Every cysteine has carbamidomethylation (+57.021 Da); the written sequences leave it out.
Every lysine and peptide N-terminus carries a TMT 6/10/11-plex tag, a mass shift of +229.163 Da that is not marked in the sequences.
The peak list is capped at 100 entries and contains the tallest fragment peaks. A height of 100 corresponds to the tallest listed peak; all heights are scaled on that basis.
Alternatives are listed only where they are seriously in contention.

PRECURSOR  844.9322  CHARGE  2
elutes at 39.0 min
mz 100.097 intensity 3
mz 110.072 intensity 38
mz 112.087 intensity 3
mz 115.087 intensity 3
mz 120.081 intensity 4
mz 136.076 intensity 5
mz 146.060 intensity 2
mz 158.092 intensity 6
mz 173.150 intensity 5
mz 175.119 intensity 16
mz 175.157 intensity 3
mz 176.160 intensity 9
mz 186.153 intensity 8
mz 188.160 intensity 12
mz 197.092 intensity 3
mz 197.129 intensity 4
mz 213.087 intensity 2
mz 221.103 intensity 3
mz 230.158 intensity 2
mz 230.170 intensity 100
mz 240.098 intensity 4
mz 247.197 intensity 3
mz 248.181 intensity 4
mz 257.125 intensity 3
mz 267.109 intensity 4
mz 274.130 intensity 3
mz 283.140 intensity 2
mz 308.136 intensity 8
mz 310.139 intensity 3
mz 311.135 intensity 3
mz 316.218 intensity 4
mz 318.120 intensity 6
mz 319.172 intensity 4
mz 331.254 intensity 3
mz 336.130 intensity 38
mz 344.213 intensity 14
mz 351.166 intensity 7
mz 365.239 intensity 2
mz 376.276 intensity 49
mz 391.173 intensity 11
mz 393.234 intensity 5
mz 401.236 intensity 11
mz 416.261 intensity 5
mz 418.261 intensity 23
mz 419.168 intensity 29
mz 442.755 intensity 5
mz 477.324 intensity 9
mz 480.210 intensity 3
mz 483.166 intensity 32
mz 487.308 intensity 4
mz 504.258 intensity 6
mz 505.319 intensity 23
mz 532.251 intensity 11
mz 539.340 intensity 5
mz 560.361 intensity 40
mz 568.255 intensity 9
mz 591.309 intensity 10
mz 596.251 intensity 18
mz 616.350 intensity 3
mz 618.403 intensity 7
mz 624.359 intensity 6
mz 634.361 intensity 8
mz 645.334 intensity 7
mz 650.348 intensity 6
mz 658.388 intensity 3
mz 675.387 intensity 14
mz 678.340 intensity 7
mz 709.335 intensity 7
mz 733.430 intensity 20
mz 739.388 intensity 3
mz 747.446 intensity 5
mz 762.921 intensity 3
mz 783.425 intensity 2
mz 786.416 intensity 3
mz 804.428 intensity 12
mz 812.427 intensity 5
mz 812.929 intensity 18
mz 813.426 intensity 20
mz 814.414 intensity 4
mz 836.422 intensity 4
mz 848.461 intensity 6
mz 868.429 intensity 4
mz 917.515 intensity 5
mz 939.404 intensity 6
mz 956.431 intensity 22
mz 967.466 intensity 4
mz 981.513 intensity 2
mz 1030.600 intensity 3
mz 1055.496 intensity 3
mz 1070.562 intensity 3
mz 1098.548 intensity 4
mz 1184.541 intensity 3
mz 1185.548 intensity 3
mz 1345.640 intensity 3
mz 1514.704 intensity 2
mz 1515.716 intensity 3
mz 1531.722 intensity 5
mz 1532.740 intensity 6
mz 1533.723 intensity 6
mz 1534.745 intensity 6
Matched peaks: {"intact tag": 230.170, "y1": 376.276, "y2": 505.319, "b6": 956.431, "y4": 733.430, "b1": 344.213, "b2": 401.236, "b3": 591.309, "y3": 634.361, "b4": 678.340, "a4": 650.348, "b6-NH3": 939.404, "y5": 848.461, "Imm-Y": 136.076, "y2-H2O": 487.308, "y7": 1098.548, "a1": 316.218, "prec-NH3++": 836.422, "b8 iso1": 1185.548, "y9": 1345.640, "b8": 1184.541, "b7": 1055.496, "y3-H2O": 616.350}
What it could be:
1) NGW[Trp->Kynurenin]SYDVEEK - 90%
PTMs: oxidation to kynurenine on W3
Elemental formula: C69[13C]8H115N15[15N]2O25
Precursor error: +2.3 ppm
Backbone bonds with an ion: 9 of 9
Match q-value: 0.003
Observed mass: 1687.850 Da
Residues the ladder does not order: none

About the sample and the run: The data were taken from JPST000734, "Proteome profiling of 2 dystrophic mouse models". Species: Mus musculus. Sample conditions: strain: C57BL/6 background; material: tibialis anterior muscle; health: mixed: healthy and Duchenne muscular dystrophy models; time: 16 weeks of age; multiplexed genotypes: wild type, mdx, mdx52 (3 mice each); fraction: IEF fraction 32. Protein digestion was performed with trypsin. The peptide ions were fragmented by HCD; the mass spectrometer was Q Exactive.